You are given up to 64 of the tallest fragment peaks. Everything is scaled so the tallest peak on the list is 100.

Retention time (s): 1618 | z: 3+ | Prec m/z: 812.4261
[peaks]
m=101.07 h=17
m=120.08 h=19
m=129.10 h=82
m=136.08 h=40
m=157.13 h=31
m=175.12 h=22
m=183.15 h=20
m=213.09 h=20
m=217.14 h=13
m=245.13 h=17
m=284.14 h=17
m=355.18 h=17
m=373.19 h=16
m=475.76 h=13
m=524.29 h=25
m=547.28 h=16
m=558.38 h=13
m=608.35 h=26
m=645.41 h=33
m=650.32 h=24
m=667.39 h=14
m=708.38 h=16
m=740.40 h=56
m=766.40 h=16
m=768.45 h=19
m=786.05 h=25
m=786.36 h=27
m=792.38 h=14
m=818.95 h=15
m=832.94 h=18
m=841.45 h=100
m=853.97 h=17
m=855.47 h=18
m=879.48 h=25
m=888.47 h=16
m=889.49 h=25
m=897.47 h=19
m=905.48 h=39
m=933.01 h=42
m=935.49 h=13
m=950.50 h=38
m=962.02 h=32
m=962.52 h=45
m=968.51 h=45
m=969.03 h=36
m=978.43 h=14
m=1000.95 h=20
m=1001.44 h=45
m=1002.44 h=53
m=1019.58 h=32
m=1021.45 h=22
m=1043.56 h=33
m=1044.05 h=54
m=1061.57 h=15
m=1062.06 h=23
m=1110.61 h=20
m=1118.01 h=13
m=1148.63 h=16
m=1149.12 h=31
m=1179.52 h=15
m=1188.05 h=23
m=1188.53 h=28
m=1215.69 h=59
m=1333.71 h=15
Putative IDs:
  ESPWASAAEKYPVGSMVSGKVVR 0.90
Monoisotopic mass: 2434.2315 Da | Mass error: +10.3 ppm | Intensity explained: 25% | Protein match: 4-hydroxy-3-methylbut-2-enyl diphosphate reductase (ispH, A0A8S0WGN4) | Location: 570-592 | Organism: Acididesulfobacillus acetoxydans | Neutral mass: 2434.256 Da | Residues the ladder does not order: E1-S2, A8-Y11, P12-V13, G14-V17, G19-V22
Assignments: y1 +R at 175.12, y5 at 558.38, y6 +S at 645.41, y10 at 1019.58, y12 +PV at 1215.69, y12 2+ at 608.35, y16 2+ at 853.97, y17 2+ +A at 889.49, y18 2+ +S at 933.01, y19 2+ +A at 968.51, y20 2+ +W at 1061.57, y21 3+ +P at 740.40, internal-PWA at 355.18, immonium Y at 136.08

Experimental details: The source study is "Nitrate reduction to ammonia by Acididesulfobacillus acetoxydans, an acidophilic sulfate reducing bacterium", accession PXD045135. Taxonomy: Acididesulfobacillus acetoxydans. The sample: strain: DSM 29876; material: cells; medium: anoxic basal medium with glycerol and yeast extract; time: mid-exponential phase; treatment: sulfate as electron acceptor (20 mM sulfate). The sample was digested using trypsin. Tandem mass spectra were obtained on Orbitrap Exploris 480 by means of HCD fragmentation.